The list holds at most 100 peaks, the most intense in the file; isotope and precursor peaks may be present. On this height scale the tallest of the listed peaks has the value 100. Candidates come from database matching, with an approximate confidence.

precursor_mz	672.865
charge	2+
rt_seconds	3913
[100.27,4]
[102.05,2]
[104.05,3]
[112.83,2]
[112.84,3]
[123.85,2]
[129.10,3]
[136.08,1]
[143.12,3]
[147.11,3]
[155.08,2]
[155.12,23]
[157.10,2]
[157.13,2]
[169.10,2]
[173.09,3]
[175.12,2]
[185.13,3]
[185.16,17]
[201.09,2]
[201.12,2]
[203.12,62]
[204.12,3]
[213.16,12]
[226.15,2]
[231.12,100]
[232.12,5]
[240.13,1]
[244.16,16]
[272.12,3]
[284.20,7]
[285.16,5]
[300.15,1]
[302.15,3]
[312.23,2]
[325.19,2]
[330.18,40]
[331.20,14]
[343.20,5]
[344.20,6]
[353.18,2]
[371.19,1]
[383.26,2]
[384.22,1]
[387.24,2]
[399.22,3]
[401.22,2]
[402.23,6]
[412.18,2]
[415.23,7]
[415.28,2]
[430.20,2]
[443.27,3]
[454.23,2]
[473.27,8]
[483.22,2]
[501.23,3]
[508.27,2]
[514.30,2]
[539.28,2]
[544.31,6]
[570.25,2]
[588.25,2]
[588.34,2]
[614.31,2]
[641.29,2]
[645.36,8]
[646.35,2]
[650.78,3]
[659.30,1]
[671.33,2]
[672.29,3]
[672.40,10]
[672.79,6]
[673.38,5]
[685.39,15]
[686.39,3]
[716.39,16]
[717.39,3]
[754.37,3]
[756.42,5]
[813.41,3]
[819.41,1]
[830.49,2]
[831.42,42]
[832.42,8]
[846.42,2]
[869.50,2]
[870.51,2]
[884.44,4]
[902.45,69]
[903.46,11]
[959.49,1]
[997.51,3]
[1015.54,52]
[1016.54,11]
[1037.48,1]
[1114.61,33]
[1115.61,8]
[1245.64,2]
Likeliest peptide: VMVLADATAAASPK
Match confidence: very high
Molecular formula: C58H101N15O19S
Bond coverage: 13 of 13
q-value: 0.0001
Protein's organism: Marchantia polymorpha
Assigned peaks: 104.05 Imm-M, 129.10 y1-H2O, 147.11 y1, 155.08 AT-H2O internal, 157.13 LA-CO internal, 173.09 AT internal, 185.13 LA internal, 185.16 VL-CO internal, 203.12 a2, 204.12 a2 13C, 213.16 VL internal, 226.15 y2-H2O, 231.12 b2, 232.12 b2 13C, 244.16 y2, 284.20 VLA internal, 300.15 LAD internal, 330.18 b3, 331.20 y3, 344.20 MVL internal, 384.22 y4-H2O, 399.22 VLAD internal, 402.23 y4, 443.27 b4, 473.27 y5, 508.27 y11++, 514.30 b5, 544.31 y6, 645.36 y7, 646.35 y7 13C, 716.39 y8, 717.39 y8 13C, 813.41 y9-H2O, 831.42 y9, 832.42 y9 13C, 884.44 y10-H2O, 902.45 y10, 903.46 y10 13C, 1015.54 y11, 1016.54 y11 13C, 1114.61 y12, 1115.61 y12 13C, 1245.64 y13
Probably co-isolated: EAAVTTSTADKDLTADEVLAPPSEKK (4+), giving 201.09 b2, 272.12 b3, 371.19 b4, 685.39 y6, 756.42 y7, 869.50 y8

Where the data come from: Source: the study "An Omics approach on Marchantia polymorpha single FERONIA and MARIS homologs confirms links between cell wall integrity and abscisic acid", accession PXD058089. Source organism: Marchantia polymorpha. The sample: run type: fraction series; material: thallus with rhizoids; pooled conditions: Tak-1, Tak-2, Mpfer-1, Mpmri-1; extract: strong cation exchange fractionation; fraction: SCX fraction 5. The protein sample was treated with trypsin for digestion. The peptide ions were fragmented by HCD; the mass spectrometer was Q Exactive Plus.